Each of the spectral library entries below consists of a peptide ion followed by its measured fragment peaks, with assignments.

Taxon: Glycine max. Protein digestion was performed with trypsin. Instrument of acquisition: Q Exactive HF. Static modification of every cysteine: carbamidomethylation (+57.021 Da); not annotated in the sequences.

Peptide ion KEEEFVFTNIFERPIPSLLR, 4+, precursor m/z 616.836
170.060 123
173.128 155
175.118 999 y1
183.149 415
185.092 113 b3-H2O++
197.127 184
200.139 172 internal NI-CO
215.138 195
216.097 213 internal TN
225.123 169
228.134 166 internal NI
233.165 118
249.123 108 internal FT
258.145 124 b2
259.091 141 internal EE
277.120 158 internal EF
288.200 122 y2
353.221 128
476.312 185 y8++
498.219 151 b4-H2O
516.234 448 b4
585.372 615 y5
614.362 949 y10++
663.295 977 b5
670.901 725 y11++
727.927 722 y12++
734.379 187
735.371 186
744.362 195 b6-H2O
762.363 800 b6
778.453 476 y13++
795.509 248 y7
851.978 160 y14++
852.488 515
Confidence: 99%

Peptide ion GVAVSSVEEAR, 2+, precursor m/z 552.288
84.045 102 imm(E-H2O)
84.081 131
86.097 999
101.072 175
102.055 38 imm(E)
110.072 75
115.087 43
120.081 44
129.102 669 a2
130.061 42
130.086 40
131.118 56
136.076 71
143.082 50
143.118 307 internal VA-CO
147.077 42 internal SS-CO
147.113 74
155.118 34
157.097 518 b2
159.076 79
159.113 50 internal VS-CO
167.055 34
171.113 115 internal VA
175.072 29 internal SS
175.119 156 y1
183.113 119
187.071 47
187.108 53 internal VS
199.180 402
211.144 40
225.043 33
227.175 283
228.134 714 b3
234.145 69
239.094 84
241.092 42
242.150 72
246.156 150 y2
256.129 40
299.208 46 a4
315.166 41
327.203 38 b4
345.176 48 internal AVSS
362.202 45
373.175 29
375.198 77 y3
477.228 33
504.241 105 y4
560.262 89
561.263 90
564.262 68
603.306 80 y5
635.299 139
662.315 33
690.340 185 y6
745.350 38
746.332 106
761.380 29
763.353 61
777.373 746 y7
787.438 30
860.406 39
876.442 305 y8
947.478 161 y9
Confidence: 99%

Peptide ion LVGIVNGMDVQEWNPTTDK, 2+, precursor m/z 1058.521
147.112 44 y1
171.113 78 internal GI
185.165 422 a2
213.160 450 b2
214.118 45 internal VN
225.160 56
242.186 42 a3
258.108 42 internal QE
262.140 82 y2
270.181 999 b3
271.140 42 internal VNG
281.224 28
304.096 25 internal GMD
324.230 21
338.243 25
341.255 55
355.270 434 a4
363.188 143 y3
369.250 134 internal VGIV
383.265 266 b4
401.114 24
415.182 99 internal PTTD
418.138 39 internal NGMD
419.125 46
437.312 19
454.339 53 a5
464.236 76 y4
466.268 18
472.203 23 internal DVQE
482.335 25 b5
500.184 57
517.205 38
529.224 18
543.281 128 y5-H2O
551.358 21
558.228 43 internal QEWN
561.288 783 y5
636.375 20 b7-NH3
657.316 52 y6-H2O
658.308 65 y6-NH3
675.330 425 y6
775.301 20
861.411 216 y7
960.398 18
961.394 22
972.440 20 y8-H2O
990.455 168 y8
1075.410 20
1100.506 21 y9-H2O
1101.484 87 y9-NH3
1118.514 181 y9
1217.581 117 y10
1332.605 148 y11
1463.647 61 y12
1520.671 177 y13
1617.699 45 y14-NH3
1618.677 43
1634.716 191 y14
1635.698 278
1716.712 20
1717.753 21
1733.786 114 y15
1734.767 186
1903.875 20 y17
Confidence: 99%

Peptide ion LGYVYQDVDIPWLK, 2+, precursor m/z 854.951
119.049 27
120.081 262
129.102 140 y1-H2O
130.065 220
130.086 51 y1-NH3
136.076 999 imm(Y)
143.081 29
143.118 56 a2
147.112 133 y1
155.081 30
157.132 26
159.092 87 imm(W)
170.059 23
171.112 109 b2
173.091 29
175.119 100
181.096 27
183.149 53 internal IP-CO
185.164 28
187.143 30
199.180 117
201.123 49
211.143 51 internal IP
215.139 96
217.082 32
218.149 41
225.123 40
235.144 132 internal YV-CO
243.134 34
244.092 27 internal QD
254.150 29
256.145 98 internal PW-CO
260.197 113 y2
263.140 42 internal YV
284.141 203 internal PW
286.138 32
289.154 97
292.129 61 internal YQ
300.157 36
320.160 92 internal GYV
334.176 351 b3
397.222 115 internal IPW
405.250 109 a4
407.160 44
417.215 32
433.243 46 b4
446.278 47 y3
543.329 656 y4
656.417 54 y5
682.304 143
717.373 47
892.472 110
985.539 54 y8
1096.580 40 y9-NH3
1114.603 45
1276.657 149 y10
Confidence: 99%